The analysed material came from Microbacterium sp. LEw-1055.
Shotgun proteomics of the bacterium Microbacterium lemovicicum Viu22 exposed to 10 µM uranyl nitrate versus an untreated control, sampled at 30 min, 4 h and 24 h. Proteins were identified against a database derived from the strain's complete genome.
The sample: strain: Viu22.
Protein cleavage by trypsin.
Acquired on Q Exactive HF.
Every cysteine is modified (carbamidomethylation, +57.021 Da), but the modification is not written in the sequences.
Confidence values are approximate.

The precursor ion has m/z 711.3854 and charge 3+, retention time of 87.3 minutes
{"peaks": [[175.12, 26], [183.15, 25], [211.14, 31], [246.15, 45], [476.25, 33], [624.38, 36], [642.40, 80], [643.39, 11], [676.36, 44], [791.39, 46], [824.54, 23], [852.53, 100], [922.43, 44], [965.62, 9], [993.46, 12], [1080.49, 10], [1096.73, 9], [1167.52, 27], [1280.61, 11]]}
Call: RITVATPLLSSAMDTVTEAR
Confidence: 0.99
Other contenders: none found
Chemical formula: C90H158N26O31S
Calculated monoisotopic mass: 2131.1307 Da
Mass error: +1.7 ppm
Intensity explained: 97%
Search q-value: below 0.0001
Protein: Inosine-5'-monophosphate dehydrogenase (guaB, A0A147F0E8)
Protein positions: 40-59
Order not shown by the fragments: R1-T6, P7-L8, T15-V16, T17-E18
Annotation: {"852.53": "b8", "642.40": "b6", "791.39": "y7", "246.15": "y2", "676.36": "y6", "922.43": "y8", "624.38": "b6-H2O", "476.25": "y4", "211.14": "int PL", "1167.52": "y11", "175.12": "y1", "183.15": "int PL-CO", "824.54": "a8", "993.46": "y9", "1280.61": "y12", "1080.49": "y10", "965.62": "b9"}